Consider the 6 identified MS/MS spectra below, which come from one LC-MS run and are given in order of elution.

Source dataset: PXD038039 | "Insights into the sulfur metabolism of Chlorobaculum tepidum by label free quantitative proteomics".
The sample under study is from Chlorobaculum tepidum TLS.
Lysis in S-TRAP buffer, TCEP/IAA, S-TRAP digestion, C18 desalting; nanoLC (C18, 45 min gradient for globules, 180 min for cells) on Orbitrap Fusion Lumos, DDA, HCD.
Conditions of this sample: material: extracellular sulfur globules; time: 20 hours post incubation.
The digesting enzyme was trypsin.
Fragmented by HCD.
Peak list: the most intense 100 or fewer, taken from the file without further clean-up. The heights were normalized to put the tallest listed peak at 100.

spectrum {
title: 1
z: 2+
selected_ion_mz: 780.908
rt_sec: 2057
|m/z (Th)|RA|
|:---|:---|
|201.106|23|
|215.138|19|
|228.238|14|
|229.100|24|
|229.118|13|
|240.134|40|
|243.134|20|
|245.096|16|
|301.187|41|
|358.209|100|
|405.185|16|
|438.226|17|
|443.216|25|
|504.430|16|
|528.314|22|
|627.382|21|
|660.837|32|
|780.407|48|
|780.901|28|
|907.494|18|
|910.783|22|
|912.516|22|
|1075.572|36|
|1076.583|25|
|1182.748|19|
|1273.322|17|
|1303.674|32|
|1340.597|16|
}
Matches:
#1 EKPMYGEVVAVGPGK | 99%
Fragment matches: y3 301.187, y4 358.209, y6 528.314, y7 627.382, y10 912.516, y11 1075.572, y13 1303.674, b2-H2O 240.134, int(PM-CO) 201.106, int(PM) 229.100, int(EV) 229.118, y11+i 1076.583

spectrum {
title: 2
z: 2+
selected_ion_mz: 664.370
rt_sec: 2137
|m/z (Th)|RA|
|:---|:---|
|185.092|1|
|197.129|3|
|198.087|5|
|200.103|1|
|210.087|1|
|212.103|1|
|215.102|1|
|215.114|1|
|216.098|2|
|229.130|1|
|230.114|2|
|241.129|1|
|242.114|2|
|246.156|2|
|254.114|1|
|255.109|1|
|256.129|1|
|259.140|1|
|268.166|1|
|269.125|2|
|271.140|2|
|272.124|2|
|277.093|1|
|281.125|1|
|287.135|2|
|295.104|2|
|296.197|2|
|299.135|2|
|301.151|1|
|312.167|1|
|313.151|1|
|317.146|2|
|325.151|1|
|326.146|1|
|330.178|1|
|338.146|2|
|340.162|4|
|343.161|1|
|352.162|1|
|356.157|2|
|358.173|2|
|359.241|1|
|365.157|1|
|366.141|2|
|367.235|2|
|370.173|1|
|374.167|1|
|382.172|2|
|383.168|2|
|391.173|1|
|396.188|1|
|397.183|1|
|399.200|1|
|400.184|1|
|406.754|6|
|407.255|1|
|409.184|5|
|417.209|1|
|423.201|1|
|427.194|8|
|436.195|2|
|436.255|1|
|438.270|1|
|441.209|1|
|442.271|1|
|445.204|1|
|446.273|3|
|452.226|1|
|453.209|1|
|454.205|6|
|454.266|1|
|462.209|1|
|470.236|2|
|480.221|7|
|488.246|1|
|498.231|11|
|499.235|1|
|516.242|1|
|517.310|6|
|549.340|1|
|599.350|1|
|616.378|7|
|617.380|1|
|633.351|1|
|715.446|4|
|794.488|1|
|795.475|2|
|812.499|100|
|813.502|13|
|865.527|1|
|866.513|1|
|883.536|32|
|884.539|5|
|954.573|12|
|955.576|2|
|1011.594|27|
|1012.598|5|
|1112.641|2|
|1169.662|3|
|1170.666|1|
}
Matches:
#1 GTGTGAAPVVASIAR | 99%
Fragment matches: y2 246.156, y3 359.241, y4 446.273, y5 517.310, y6 616.378, y7 715.446, y8 812.499, y8(2+) 406.754, y9 883.536, y9(2+) 442.271, y10 954.573, y11 1011.594, y12 1112.641, y13 1169.662, b3 216.098, b4 317.146, b5 374.167, b6 445.204, b7 516.242, y2-NH3 229.130, y6-NH3 599.350, y8-H2O 794.488, y8-NH3 795.475, y9-H2O 865.527, y9-NH3 866.513, b3-H2O 198.087, b4-H2O 299.135, b5-H2O 356.157, b6-H2O 427.194, b7-H2O 498.231, a6 417.209, a7 488.246, int(PV) 197.129, int(GAA) 200.103, int(TGA-H2O) 212.103, int(TGA) 230.114, int(APV) 268.166, int(GTGA) 287.135, int(PVV) 296.197, int(TGAA) 301.151, int(APVV) 367.235, int(PVVAS) 454.266, y8(2+)+i 407.255, b7-H2O+i 499.235, y6+i 617.380, y8+i 813.502, y9+i 884.539, y10+i 955.576, y11+i 1012.598, y13+i 1170.666

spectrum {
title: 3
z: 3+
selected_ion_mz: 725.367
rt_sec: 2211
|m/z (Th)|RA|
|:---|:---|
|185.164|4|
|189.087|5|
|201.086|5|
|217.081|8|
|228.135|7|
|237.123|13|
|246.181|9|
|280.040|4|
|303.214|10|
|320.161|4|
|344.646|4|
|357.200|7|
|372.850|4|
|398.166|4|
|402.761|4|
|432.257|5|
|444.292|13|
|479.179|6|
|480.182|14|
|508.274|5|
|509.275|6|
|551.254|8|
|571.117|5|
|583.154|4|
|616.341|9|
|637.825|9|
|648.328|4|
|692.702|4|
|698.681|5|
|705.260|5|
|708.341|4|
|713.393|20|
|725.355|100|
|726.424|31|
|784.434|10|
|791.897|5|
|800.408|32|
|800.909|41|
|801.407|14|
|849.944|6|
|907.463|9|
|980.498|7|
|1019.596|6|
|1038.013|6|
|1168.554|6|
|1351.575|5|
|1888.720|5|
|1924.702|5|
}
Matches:
#1 VDFNVPLDQDRNITDEKR | 90%
Fragment matches: y2 303.214, y3 432.257, y5 648.328, y10(2+) 637.825, y13(2+) 800.408, y14(2+) 849.944, y16(2+) 980.498, y17(2+) 1038.013, y13-NH3(2+) 791.897, int(PLDQDR) 725.355, y13(2+)+i 800.909, y13(2+)+2i 801.407

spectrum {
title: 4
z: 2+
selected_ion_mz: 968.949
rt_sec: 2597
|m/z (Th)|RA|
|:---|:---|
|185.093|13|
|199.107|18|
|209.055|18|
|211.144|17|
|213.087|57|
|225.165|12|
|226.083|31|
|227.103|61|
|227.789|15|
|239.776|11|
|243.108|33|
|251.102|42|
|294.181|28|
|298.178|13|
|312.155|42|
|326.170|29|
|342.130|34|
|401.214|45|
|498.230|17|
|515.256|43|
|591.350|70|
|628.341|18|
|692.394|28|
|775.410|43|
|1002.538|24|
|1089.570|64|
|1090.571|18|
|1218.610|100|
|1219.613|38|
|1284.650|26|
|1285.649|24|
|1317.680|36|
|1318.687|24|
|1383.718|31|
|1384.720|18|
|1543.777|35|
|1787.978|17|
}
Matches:
#1 DYDPEVESNIFINPER | 99%
Fragment matches: y3 401.214, y4 515.256, y5 628.341, y6 775.410, y8 1002.538, y9 1089.570, y10 1218.610, y11 1317.680, y13 1543.777, y4-NH3 498.230, a2 251.102, int(DP-CO) 185.093, int(PE-CO) 199.107, int(DP) 213.087, int(PE) 227.103, int(PEV) 326.170, int(DPE) 342.130, y9+i 1090.571, y10+i 1219.613, y11+i 1318.687

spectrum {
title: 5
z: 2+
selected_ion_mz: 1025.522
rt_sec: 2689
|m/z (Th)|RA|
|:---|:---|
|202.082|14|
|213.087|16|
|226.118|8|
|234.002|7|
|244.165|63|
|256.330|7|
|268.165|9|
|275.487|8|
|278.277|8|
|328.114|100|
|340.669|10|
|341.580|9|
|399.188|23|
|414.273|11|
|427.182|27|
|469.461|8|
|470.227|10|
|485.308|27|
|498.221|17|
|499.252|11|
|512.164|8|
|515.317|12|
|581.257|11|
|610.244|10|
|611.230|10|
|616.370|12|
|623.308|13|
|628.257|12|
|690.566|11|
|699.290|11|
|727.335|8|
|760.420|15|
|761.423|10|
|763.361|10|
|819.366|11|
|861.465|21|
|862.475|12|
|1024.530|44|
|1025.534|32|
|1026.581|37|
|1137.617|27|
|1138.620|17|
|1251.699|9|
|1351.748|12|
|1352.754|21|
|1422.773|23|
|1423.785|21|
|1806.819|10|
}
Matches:
#1 SNPDDVATLIYTSGTTGLPK | 99%
Fragment matches: y2 244.165, y4 414.273, y5 515.317, y6 616.370, y8 760.420, y9 861.465, y11 1137.617, y13 1351.748, y14 1422.773, b2 202.082, b6 628.257, b7 699.290, b5-NH3 512.164, b6-H2O 610.244, b6-NH3 611.230, int(GLP) 268.165, int(PDD) 328.114, int(PDDV) 427.182, int(PDDVA) 498.221, y8+i 761.423, y9+i 862.475, y11+i 1138.620, y14+i 1423.785

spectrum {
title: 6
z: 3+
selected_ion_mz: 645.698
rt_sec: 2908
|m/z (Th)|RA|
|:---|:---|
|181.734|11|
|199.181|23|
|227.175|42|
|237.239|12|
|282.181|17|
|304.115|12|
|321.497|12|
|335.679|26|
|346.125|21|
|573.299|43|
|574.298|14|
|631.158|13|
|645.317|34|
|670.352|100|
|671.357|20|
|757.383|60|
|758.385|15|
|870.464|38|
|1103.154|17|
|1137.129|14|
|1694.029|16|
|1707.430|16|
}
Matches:
#1 LLILDEPTAVLSPPETAR | 90%
Fragment matches: y5 573.299, y6 670.352, y6(2+) 335.679, y7 757.383, y8 870.464, b2 227.175, a2 199.181, y5+i 574.298, y6+i 671.357, y7+i 758.385